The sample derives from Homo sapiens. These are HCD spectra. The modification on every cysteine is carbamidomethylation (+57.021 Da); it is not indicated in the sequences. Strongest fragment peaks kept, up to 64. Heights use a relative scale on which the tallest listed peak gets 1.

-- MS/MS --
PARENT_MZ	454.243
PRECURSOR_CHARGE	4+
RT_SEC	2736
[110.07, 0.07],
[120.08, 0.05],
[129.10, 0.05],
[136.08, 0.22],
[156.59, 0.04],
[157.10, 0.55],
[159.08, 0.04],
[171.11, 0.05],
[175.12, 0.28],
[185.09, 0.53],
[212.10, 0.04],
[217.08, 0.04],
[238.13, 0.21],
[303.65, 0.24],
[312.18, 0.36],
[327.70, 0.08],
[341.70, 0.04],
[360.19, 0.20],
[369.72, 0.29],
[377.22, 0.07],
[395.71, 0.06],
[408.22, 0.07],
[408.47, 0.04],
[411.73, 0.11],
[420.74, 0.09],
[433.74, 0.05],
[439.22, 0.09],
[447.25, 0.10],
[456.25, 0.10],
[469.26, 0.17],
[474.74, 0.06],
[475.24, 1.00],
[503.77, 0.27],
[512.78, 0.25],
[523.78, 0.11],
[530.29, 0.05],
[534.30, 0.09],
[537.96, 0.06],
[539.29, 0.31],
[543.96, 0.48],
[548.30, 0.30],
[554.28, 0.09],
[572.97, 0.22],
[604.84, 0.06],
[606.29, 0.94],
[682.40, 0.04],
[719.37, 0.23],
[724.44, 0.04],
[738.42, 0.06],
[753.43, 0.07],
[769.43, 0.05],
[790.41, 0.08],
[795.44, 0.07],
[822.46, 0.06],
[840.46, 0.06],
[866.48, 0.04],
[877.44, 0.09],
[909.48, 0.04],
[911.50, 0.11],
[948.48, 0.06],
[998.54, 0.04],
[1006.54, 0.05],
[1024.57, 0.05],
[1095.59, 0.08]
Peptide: PSPLRDTVASALMYHR
Est. probability: 99%
Other candidates: none
Elemental formula: C79H128N24O23S; Monoisotopic mass: 1812.9305 Da; Cleavages seen: 10 of 15; Taxon: Homo sapiens; Stretches of unproven order: P3-V8
Fragment ions:
110.07  H immonium
136.08  Y immonium
156.59  y2²⁺
157.10  a2
159.08  internal AS
171.11  internal VA
175.12  y1
185.09  b2
217.08  internal DT
238.13  y3²⁺
303.65  y4²⁺
312.18  y2
360.19  y5²⁺
377.22  b4-H2O
395.71  y6²⁺
408.22  y14⁴⁺
408.47  y14⁴⁺+i
433.74  b8²⁺
439.22  y7²⁺
469.26  b9²⁺
474.74  y8²⁺
475.24  y3
503.77  b10-H2O²⁺
512.78  b10²⁺
539.29  b11-H2O²⁺
543.96  y14³⁺
548.30  b11²⁺
572.97  y15³⁺
604.84  b12²⁺
606.29  y4
682.40  internal PLRDTV
719.37  y5
790.41  y6
866.48  b8
877.44  y7
948.48  y8
1006.54  b10-H2O
1095.59  b11